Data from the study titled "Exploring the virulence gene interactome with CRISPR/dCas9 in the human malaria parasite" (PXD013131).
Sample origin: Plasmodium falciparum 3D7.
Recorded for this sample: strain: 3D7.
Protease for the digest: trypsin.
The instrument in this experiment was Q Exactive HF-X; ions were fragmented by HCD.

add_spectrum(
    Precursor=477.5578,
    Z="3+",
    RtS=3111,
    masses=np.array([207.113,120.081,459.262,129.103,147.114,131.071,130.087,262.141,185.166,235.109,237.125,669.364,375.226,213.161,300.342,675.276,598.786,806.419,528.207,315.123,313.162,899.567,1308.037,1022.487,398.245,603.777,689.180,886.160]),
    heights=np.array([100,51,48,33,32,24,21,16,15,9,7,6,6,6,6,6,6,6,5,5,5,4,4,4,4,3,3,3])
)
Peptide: SFSSDTHFFIDK (very strong)
PTMs: none
Molecular formula: C66H91N15O21
Intensity explained: 65%
Bond coverage: 6 of 11
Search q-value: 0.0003
Protein: H/ACA ribonucleoprotein complex subunit (PF3D7_1309500, Q8I700)
Taxon: Plasmodium falciparum
Residues the ladder does not order: S1-F2, S3-T6
Fragment matches: y1 +K (147.114); y2 +D (262.141); y3 +I (375.226); y5 +FF (669.364); y6 +H (806.419); y10^2 (598.786); b2 +SF (235.109); y1-H2O (129.103); y1-NH3 (130.087); a2 (207.113); imm(F) (120.081)